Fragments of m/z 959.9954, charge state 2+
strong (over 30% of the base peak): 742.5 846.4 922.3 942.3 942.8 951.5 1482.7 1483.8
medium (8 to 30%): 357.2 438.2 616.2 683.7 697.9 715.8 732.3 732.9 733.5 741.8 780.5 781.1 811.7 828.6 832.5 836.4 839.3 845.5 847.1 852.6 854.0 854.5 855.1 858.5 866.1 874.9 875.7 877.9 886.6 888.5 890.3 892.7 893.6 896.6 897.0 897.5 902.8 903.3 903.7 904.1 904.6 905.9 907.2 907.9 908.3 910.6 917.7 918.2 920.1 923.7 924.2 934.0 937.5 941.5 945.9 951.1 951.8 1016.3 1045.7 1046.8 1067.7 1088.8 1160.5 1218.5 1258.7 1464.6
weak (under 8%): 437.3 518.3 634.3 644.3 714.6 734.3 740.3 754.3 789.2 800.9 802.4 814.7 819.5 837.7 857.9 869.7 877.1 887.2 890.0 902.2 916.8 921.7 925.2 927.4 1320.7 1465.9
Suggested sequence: VISHPQGLAQC[Carbamidomethyl]EHTLTK (confidence 0.99)
Modified residues: carbamidomethylation on C11
Elemental formula: C82H135N25O26S
Calculated mass: 1917.9731 Da
Mass error: +1.6 ppm
Matched intensity: 16%
Bond coverage: 7 of 16
Order not fixed by the main ion series: S3-H4, P5-L8, C11-E12, H13-K17
Labelled peaks: 437.3 b4, 634.3 a6, 644.3 b6-H2O, 741.8 y13^2, 832.5 b8, 854.0 y15^2, 888.5 y7, 903.3 b9, 910.6 y16^2, 951.1 p-H2O^2, 1016.3 y8, 1320.7 b12, 1464.6 y13-H2O, 1482.7 y13, 1483.8 y13 M+1

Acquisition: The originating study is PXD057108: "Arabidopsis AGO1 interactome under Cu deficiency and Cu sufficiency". The sample was taken from Arabidopsis thaliana. Seedlings grown 12 days on Cu-sufficient or Cu-deficient plates; TST-AGO1 complexes purified on Strep-Tactin XT; short SDS-PAGE, in-gel trypsin digestion, C18 desalting; nanoLC C18 60 min gradient, Orbitrap Fusion positive DDA Top50 with CID ion-trap MS/MS. Recorded for this sample: strain: Col-0; material: seedlings; time: 12 days growth; extract: Strep-Tactin affinity purification of TST-AGO1 complexes. Peptides were generated by digestion with trypsin. Data were collected with CID fragmentation on Orbitrap Fusion. The fragment scans are low resolution (about ±0.5 m/z).